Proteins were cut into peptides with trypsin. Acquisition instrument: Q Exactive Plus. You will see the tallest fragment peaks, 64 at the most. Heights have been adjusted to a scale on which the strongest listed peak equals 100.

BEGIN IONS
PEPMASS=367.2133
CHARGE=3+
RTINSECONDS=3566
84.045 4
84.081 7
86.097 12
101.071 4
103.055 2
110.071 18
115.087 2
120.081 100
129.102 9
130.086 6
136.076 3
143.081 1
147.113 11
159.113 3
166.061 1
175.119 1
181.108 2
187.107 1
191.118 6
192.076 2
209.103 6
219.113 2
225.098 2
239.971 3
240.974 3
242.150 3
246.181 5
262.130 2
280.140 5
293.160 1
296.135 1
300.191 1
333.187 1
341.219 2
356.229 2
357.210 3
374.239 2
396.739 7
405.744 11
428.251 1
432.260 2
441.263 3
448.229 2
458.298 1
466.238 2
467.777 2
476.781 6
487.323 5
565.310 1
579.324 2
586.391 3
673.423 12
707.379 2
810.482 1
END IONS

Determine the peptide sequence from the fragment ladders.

With a charge of 3+, the precursor at m/z 367.2133 amounts to 1098.618 Da as a neutral molecule.

In the y series, reading runs from the C-terminus and begins at water plus a proton (19.018):
y1 147.113: +128.095 = K
y2 246.181: +99.068 = V
y3 374.239: +128.058 = Q
y4 487.323: +113.084 = L/I
y5 586.391: +99.068 = V
y6 673.423: +87.032 = S
y7 810.482: +137.059 = H
From the final y ion to the whole peptide (MH+): 289.14 = an unresolved gap

That gives [289.14]HSVLQVK; these steps do not settle the rest. L is written for L/I.

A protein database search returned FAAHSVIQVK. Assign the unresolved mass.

- FAA: calculated 289.143, observed 289.14
Calculated mass 1098.619 Da; observed 1098.618 Da.

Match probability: 0.99
Peak annotations:
84.045: immonium Q-NH3
84.081: immonium K-NH3
86.097: immonium L/I
101.071: immonium Q
110.071: immonium H
115.087: internal AA-CO
120.081: immonium F
129.102: y1-H2O
130.086: y1-NH3
143.081: internal AA
147.113: y1
159.113: internal SV-CO
181.108: internal AH-CO
187.107: internal SV
191.118: a2
209.103: internal AH
219.113: b2
225.098: internal HS
242.150: internal IQ
246.181: y2
280.140: internal AAH
296.135: internal AHS
300.191: internal SVI
341.219: internal VIQ
356.229: y3-H2O
357.210: y3-NH3
374.239: y3
396.739: y7-H2O 2+
405.744: y7 2+
428.251: internal SVIQ
432.260: y8-H2O 2+
441.263: y8 2+
467.777: y9-H2O 2+
476.781: y9 2+
487.323: y4
586.391: y5
673.423: y6
810.482: y7